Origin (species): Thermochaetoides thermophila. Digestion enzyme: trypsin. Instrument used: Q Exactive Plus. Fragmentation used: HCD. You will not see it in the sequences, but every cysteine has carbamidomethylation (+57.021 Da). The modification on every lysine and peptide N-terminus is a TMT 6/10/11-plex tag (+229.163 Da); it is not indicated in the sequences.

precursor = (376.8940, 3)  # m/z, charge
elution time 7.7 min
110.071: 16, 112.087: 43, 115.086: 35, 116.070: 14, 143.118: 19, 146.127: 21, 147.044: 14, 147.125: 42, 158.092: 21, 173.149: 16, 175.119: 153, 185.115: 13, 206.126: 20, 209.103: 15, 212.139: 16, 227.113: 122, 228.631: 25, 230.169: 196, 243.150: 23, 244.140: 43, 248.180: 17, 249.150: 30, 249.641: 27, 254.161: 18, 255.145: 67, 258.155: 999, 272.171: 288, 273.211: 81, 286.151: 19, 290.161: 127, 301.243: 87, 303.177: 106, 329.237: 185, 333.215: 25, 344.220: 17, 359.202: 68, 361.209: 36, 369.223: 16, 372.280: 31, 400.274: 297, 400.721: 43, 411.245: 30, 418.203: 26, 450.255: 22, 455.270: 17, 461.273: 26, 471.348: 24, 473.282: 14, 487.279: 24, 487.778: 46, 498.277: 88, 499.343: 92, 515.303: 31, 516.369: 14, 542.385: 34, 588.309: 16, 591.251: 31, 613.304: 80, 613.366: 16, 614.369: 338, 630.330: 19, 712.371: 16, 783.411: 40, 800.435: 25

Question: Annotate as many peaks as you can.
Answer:
Imm-R-NH3 112.09
y1-NH3 158.09
y1 175.12
y3-NH3^2 206.13
cleaved tag 230.17
SR internal 244.14
y4-H2O^2 249.15
y4-NH3^2 249.64
y2-H2O 254.16
y2-NH3 255.15
y4^2 258.16
y2 272.17
a1 301.24
b1 329.24
a2 372.28
b2 400.27
y7^2 400.72
y3-NH3 411.25
a3 471.35
y4-NH3 498.28
b3 499.34
y4 515.30
y5-NH3 613.30
b4 614.37
y5 630.33
y6-NH3 712.37
y7-NH3 783.41
y7 800.44

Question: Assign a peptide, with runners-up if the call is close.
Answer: VAVDSRPR
Match probability: 99%

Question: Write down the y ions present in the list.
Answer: y1, y2, y4, y5 and y7.

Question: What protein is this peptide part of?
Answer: 3-phytase (CTHT_0069970, G0SHG8, Chaetomium thermophilum), residues 248 to 255.